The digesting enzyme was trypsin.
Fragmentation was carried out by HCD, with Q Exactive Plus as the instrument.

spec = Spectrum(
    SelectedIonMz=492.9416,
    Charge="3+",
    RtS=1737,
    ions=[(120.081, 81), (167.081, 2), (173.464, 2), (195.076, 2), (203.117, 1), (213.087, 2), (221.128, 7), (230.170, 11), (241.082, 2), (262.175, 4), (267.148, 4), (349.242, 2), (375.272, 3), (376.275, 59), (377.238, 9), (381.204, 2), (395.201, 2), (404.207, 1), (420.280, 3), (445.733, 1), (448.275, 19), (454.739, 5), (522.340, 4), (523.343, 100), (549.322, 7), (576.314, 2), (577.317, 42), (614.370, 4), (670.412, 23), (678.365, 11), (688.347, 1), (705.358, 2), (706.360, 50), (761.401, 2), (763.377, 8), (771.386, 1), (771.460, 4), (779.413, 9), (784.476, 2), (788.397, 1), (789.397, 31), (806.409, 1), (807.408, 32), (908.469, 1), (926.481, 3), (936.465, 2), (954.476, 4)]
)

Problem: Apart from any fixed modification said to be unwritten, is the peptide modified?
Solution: Yes - a TMT 6/10/11-plex tag on the N-terminus and a TMT 6/10/11-plex tag on K8.

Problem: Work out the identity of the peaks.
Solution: 523.343 = y2; 120.081 = imm(F); 376.275 = y1; 706.360 = b4; 577.317 = b3; 807.408 = b5; 789.397 = b5-H2O; 670.412 = y3; 448.275 = b2; 230.170 = intact tag; 678.365 = a4; 779.413 = a5; 377.238 = b1; 549.322 = a3; 954.476 = b6; 262.175 = y2²⁺; 771.460 = y4; 926.481 = a6; 420.280 = a2; 936.465 = b6-H2O; 349.242 = a1; 688.347 = b4-H2O

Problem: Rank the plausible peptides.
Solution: (tmt)-FAEETFFK(tmt) (very strong, 99%)